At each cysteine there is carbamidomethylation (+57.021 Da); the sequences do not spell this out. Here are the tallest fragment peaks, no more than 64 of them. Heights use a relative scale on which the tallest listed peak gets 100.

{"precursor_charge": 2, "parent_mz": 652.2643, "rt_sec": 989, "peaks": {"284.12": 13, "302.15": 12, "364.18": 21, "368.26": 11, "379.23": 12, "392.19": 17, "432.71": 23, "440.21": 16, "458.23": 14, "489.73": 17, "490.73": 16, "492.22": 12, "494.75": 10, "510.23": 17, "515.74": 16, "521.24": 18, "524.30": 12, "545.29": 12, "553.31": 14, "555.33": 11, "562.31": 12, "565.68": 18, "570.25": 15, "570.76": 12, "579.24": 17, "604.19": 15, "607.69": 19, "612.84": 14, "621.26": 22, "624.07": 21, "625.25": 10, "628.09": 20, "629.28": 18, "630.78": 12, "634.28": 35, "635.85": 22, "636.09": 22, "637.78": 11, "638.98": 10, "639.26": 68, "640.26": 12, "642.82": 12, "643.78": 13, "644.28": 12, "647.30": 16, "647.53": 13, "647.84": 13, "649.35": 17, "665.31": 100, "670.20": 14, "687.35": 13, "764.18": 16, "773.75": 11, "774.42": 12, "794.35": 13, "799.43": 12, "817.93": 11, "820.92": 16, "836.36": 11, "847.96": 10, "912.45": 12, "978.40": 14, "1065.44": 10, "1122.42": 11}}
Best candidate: QM(ox)AYEPQGGSGY
P(correct): 98%
Runners-up: -
Elemental formula: C55H78N14O21S | Precursor error: -3.5 ppm | Explained intensity: 27% | Cleavages seen: 6 of 11 | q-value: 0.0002 | Protein: Heterogeneous nuclear ribonucleoprotein K (HNRNPK, P61978) | Organism: Homo sapiens | Observed mass: 1302.514 Da | Residues the ladder does not order: Q1-Y4, P6-Q7
Interpreted peaks:
- 665.31: y7
- 639.26: b5
- 621.26: b5-H2O
- 510.23: b4
- 440.21: y5
- 978.40: b9
- 794.35: y8
- 492.22: b4-H2O
- 640.26: b5 M+1
- 1122.42: b11
- 1065.44: b10

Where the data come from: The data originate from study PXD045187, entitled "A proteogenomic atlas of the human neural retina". Sample species: Homo sapiens. Sample conditions: material: neural retina; clinical group: healthy (no visual impairment). Digestion was done with chymotrypsin. Instrument: timsTOF Pro 2. Fragment masses are of low resolution, good to about 0.5 m/z.